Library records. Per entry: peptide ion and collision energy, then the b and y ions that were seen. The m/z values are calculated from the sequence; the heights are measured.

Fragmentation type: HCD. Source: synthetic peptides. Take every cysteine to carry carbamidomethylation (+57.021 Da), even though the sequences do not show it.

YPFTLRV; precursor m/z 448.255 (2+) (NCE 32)
- [635.388,999] (y5)
- [366.724,699] (y6(2+))
- [488.319,559] (y4)
- [732.440,470] (y6)
- [261.123,90] (b2)
- [387.271,80] (y3)
- [118.086,20] (y1)
- [274.187,20] (y2)
- [318.197,10] (y5(2+))

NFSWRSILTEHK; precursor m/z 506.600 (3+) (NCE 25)
- [628.841,999] (y10(2+))
- [585.325,140] (y9(2+))
- [702.375,130] (y11(2+))
- [262.119,120] (b2)
- [627.346,110] (y5)
- [514.262,80] (y4)
- [284.172,50] (y2)
- [147.113,30] (y1)
- [314.177,30] (y5(2+))
- [492.285,20] (y8(2+))
- [207.111,10] (y3(2+))
- [778.363,10] (b6)

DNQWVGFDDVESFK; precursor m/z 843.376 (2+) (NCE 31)
- [1043.468,999] (y9)
- [1142.536,509] (y10)
- [358.136,490] (b3)
- [230.077,240] (b2)
- [544.215,240] (b4)
- [1328.616,240] (y11)
- [381.213,210] (y3)
- [510.256,190] (y4)
- [724.351,130] (y6)
- [839.378,130] (y7)
- [609.324,120] (y5)
- [986.447,110] (y8)
- [294.181,60] (y2)
- [643.283,60] (b5)
- [147.113,50] (y1)
- [700.305,10] (b6)

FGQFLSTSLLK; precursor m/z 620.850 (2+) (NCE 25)
- [648.393,999] (y6)
- [908.545,969] (y8)
- [333.156,829] (b3)
- [761.477,799] (y7)
- [518.805,260] (y9(2+))
- [1093.625,230] (y10)
- [480.224,220] (b4)
- [561.361,200] (y5)
- [205.097,180] (b2)
- [593.308,180] (b5)
- [147.113,140] (y1)
- [260.197,100] (y2)
- [460.313,100] (y4)
- [1036.604,90] (y9)
- [373.281,40] (y3)
- [547.316,40] (y10(2+))
- [381.242,30] (y7(2+))
- [680.340,20] (b6)
- [454.776,10] (y8(2+))

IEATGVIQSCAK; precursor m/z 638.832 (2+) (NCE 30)
- [1034.530,999] (y10)
- [243.134,889] (b2)
- [706.355,749] (y6)
- [862.445,649] (y8)
- [963.493,509] (y9)
- [593.271,400] (y5)
- [465.213,270] (y4)
- [314.171,250] (b3)
- [1163.573,220] (y11)
- [805.424,200] (y7)
- [147.113,90] (y1)
- [378.181,80] (y3)
- [571.309,60] (b6)
- [415.219,50] (b4)
- [353.681,40] (y6(2+))
- [218.150,30] (y2)

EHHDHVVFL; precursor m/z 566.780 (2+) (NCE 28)
- [279.170,999] (y2)
- [427.699,929] (b7(2+))
- [378.165,769] (b6(2+))
- [854.390,699] (b7)
- [755.322,480] (b6)
- [501.233,410] (b8(2+))
- [656.254,360] (b5)
- [267.109,240] (b2)
- [328.630,200] (b5(2+))
- [866.452,170] (y7)
- [1001.459,70] (b8)
- [132.102,60] (y1)
- [404.168,60] (b3)
- [519.195,60] (b4)
- [378.239,50] (y3)
- [502.259,50] (y8(2+))
- [614.366,30] (y5)
- [729.393,20] (y6)

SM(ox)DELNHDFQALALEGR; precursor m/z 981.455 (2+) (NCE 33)
- [1119.579,999] (y10)
- [232.140,779] (y2)
- [1004.552,769] (y9)
- [1256.638,729] (y11)
- [545.304,569] (y5)
- [1370.681,559] (y12)
- [729.425,519] (y7)
- [474.267,370] (y4)
- [361.183,360] (y3)
- [175.119,340] (y1)
- [857.484,330] (y8)
- [628.823,300] (y11(2+))
- [658.388,300] (y6)
- [479.144,290] (b4)
- [350.102,270] (b3)
- [806.908,230] (y14(2+))
- [742.386,200] (y13(2+))
- [235.075,190] (b2)
- [685.844,190] (y12(2+))
- [864.421,190] (y15(2+))
- [1483.765,150] (y13)
- [592.228,130] (b5)
- [958.357,120] (b8)
- [560.293,100] (y10(2+))
- [1304.521,80] (b11)
- [843.330,70] (b7)
- [1727.835,70] (y15)
- [1105.426,60] (b9)

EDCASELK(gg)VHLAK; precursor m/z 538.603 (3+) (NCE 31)
- [569.833,999] (y9(2+))
- [605.351,639] (y10(2+))
- [461.795,380] (y7(2+))
- [567.361,380] (y5)
- [468.293,370] (y4)
- [685.366,320] (y11(2+))
- [218.150,280] (y2)
- [809.499,270] (y6)
- [147.113,250] (y1)
- [331.234,250] (y3)
- [922.583,190] (y7)
- [526.317,140] (y8(2+))
- [405.253,130] (y6(2+))
- [245.077,110] (b2)
- [742.880,100] (y12(2+))
- [1138.658,90] (y9)
- [405.107,70] (b3)
- [1051.626,60] (y8)
- [284.184,40] (y5(2+))
- [234.650,30] (y4(2+))